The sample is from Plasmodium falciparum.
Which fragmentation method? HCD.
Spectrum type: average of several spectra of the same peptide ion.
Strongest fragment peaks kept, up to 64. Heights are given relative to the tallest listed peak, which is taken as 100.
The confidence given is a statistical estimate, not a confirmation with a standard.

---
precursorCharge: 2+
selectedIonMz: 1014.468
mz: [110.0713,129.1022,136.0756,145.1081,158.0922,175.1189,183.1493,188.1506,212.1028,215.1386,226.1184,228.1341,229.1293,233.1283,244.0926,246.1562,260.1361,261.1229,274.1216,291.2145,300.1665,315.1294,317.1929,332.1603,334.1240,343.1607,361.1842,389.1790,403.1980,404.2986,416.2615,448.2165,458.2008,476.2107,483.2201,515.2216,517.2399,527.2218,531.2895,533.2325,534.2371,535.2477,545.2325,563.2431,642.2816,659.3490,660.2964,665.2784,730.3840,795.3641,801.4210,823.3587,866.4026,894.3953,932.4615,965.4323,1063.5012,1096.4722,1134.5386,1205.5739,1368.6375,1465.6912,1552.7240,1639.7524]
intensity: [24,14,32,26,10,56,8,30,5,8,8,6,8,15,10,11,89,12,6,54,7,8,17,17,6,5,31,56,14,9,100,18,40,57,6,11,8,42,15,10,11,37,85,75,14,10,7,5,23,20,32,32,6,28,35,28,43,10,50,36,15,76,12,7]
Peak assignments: 175.1189 = y1; 246.1562 = y2; 317.1929 = y3; 416.2615 = y4; 531.2895 = y5; 659.3490 = y6; 730.3840 = y7; 801.4210 = y8; 932.4615 = y9; 1063.5012 = y10; 1134.5386 = y11; 1205.5739 = y12; 1368.6375 = y13; 1465.6912 = y14; 1552.7240 = y15; 1639.7524 = y16; 260.1361 = b1; 389.1790 = b2; 476.2107 = b3; 563.2431 = b4; 660.2964 = b5; 823.3587 = b6; 894.3953 = b7; 965.4323 = b8; 1096.4722 = b9; 158.0922 = y1-NH3; 229.1293 = y2-NH3; 300.1665 = y3-NH3; 458.2008 = b3-H2O; 545.2325 = b4-H2O; 642.2816 = b5-H2O; 361.1842 = a2; 448.2165 = a3; 535.2477 = a4; 795.3641 = a6; 866.4026 = a7; 233.1283 = PY-CO internal; 244.0926 = QD internal; 261.1229 = PY internal; 274.1216 = AAM internal; 315.1294 = AQD internal; 332.1603 = PYA internal; 334.1240 = AMM internal; 343.1607 = QDV internal; 403.1980 = PYAA internal; 534.2371 = PYAAM internal; 665.2784 = PYAAMM internal; 136.0756 = imm Y; 145.1081 = cleaved tag
ID: [iTRAQ4plex]-DESSPYAAMMAAQDVAAR (confident, 99%)
Modifications: an iTRAQ 4-plex tag on the N-terminus
Elemental formula: C81[13C]3H134N23[15N]O30S2
Explained intensity: 85%
Bonds covered: 17 of 17
Residues whose order the peaks leave open: none